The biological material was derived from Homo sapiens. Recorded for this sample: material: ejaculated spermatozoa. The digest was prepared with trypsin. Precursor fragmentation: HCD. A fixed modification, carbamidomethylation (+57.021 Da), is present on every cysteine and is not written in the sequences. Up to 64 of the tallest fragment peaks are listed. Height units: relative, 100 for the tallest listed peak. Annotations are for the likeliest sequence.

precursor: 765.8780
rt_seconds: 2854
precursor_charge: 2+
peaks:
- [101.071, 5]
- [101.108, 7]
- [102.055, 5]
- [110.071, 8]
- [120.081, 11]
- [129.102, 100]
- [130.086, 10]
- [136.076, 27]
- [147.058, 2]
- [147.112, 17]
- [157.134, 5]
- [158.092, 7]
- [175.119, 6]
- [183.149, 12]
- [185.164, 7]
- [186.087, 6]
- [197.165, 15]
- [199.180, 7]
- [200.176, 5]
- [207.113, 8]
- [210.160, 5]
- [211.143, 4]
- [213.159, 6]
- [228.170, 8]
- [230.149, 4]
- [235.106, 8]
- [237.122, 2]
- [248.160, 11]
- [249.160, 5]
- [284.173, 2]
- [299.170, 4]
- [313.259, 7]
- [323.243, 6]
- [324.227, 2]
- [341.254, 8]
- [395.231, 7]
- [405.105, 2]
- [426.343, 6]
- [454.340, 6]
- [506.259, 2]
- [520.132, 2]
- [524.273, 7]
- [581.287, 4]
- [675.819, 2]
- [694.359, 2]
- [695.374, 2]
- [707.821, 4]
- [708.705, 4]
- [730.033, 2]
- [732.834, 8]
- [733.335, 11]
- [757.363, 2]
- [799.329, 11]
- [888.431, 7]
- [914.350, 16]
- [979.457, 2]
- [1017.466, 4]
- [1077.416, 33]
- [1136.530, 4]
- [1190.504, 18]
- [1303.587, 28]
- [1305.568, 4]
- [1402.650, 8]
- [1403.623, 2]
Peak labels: y1 +K = 147.112; y2 +T = 248.160; y3 +F = 395.231; y4 +E = 524.273; y6 +CD = 799.329; y7 +D = 914.350; y8 +Y = 1077.416; y9 +L = 1190.504; y10 +L = 1303.587; y11 +V = 1402.650; b2 +KV = 228.170; b3 +L = 341.254; b4 +L = 454.340; b9 = 1136.530; y1-18 = 129.102; y1-17 = 130.086; y2-18 = 230.149; y4-18 = 506.259; b2-18 = 210.160; b2-17 = 211.143; b3-18 = 323.243; b3-17 = 324.227; a1 = 101.108; a2 = 200.176; a3 = 313.259; a4 = 426.343; parent-17^2+ = 757.363; int(VL-28) = 185.164; int(VL) = 213.159; int(CDE) = 405.105; int(DCDE) = 520.132; imm(E) = 102.055; imm(F) = 120.081; imm(Y) = 136.076
Leading candidate: KVLLYDCDEFTK [99%]
Formula: C69H107N15O22S | Monoisotopic mass: 1529.7436 Da | Mass error: -1.4 ppm | Source protein: EF-hand domain-containing family member C2 (EFHC2, Q5JST6) | Species: Homo sapiens | Observed mass: 1529.741 Da